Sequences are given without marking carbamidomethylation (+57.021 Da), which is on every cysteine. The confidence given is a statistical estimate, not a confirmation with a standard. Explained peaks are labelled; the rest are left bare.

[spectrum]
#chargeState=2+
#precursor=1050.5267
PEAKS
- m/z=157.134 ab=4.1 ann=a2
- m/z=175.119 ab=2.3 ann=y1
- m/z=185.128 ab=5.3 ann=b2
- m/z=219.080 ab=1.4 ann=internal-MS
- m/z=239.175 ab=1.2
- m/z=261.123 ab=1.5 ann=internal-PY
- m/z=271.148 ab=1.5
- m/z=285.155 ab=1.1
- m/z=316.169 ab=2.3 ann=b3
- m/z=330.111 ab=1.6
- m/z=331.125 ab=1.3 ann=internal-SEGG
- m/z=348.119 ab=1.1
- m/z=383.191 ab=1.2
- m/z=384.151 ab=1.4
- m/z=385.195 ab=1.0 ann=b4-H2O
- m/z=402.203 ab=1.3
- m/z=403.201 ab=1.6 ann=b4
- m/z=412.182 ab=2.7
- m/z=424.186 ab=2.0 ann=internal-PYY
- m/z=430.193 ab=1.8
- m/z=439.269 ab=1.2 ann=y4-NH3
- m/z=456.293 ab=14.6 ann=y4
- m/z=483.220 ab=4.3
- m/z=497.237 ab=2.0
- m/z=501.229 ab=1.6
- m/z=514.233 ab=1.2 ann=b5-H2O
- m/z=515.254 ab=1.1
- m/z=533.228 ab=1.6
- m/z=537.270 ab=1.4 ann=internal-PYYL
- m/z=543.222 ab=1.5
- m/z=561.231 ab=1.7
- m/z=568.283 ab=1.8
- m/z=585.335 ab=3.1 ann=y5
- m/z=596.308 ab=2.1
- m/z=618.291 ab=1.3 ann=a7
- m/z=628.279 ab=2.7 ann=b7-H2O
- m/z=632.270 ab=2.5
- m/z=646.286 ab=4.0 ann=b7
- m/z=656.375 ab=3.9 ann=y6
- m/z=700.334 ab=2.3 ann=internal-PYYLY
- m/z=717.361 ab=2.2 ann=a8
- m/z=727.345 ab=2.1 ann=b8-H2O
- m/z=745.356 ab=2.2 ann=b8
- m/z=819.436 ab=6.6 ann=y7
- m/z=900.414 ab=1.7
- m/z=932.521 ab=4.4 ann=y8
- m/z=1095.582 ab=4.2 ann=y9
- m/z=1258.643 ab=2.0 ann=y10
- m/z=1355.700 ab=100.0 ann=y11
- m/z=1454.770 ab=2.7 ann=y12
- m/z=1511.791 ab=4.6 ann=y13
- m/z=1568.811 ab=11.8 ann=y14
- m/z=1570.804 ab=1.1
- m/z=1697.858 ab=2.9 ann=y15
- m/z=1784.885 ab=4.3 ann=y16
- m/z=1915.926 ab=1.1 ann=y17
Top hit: AIMSEGGVPYYLYAEPAIR
Certainty: 99%
Modifications: none | Chemical formula: C97H146N22O28S | Theoretical neutral mass: 2099.0398 Da | Mass error: -0.4 ppm | Organism: Nitrososphaera viennensis | Measured neutral mass: 2099.039 Da | Order not fixed by the main ion series: A1-I2, P16-I18

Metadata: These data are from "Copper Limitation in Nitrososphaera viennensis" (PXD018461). The sample was prepared from Nitrososphaera viennensis EN76. Recorded for this sample: strain: EN76; material: cells; treatment: copper limitation (TETA chelator); time: 13 days; extract: TRIzol protein extract. Digestion: trypsin. Instrument used: Q Exactive Plus. Fragments with a clear isotope pattern were recalculated as singly charged ions.